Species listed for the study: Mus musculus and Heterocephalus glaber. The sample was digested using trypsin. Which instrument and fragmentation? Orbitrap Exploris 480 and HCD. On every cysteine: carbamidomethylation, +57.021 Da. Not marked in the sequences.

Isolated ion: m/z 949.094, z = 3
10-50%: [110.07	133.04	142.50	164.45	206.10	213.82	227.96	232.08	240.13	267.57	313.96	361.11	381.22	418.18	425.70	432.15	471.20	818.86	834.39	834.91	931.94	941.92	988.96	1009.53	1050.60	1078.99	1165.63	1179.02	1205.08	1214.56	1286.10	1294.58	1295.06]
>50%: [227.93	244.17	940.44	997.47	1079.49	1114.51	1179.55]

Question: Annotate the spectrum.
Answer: 244.17 [y2 +PK], 381.22 [y3 +H], 1050.60 [y9], 1165.63 [y10 +D], 834.39 [y14²⁺], 940.44 [y16²⁺ +PD], 997.47 [y17²⁺ +N], 1078.99 [y18²⁺ +Y], 1114.51 [y19²⁺ +A], 1179.02 [y20²⁺ +E], 1214.56 [y21²⁺ +A], 1294.58 [y22²⁺ +C], 418.18 [b4], 931.94 [y16-NH3²⁺], 988.96 [y17-NH3²⁺], 240.13 [b3-H2O], 471.20 [b5-H2O], 232.08 [CA internal], 361.11 [CAE internal], 432.15 [CAEA internal], 110.07 [imm(H)], 133.04 [imm(C(cam))], 1079.49 [y18²⁺ 13C]

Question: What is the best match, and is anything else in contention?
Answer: ASVCAEAYNPDEEEDDAESRIIHPK (0.99)

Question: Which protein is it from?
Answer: cAMP-dependent protein kinase type II-beta regulatory subunit (Prkar2b, P31324, Mus musculus), residues 111 to 135; the same sequence is also encoded elsewhere (other genes: 1).

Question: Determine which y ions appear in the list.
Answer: y2, y3, y9, y10, y14, y16, y17, y18, y19, y20, y21 and y22.

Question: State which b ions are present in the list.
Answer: b4.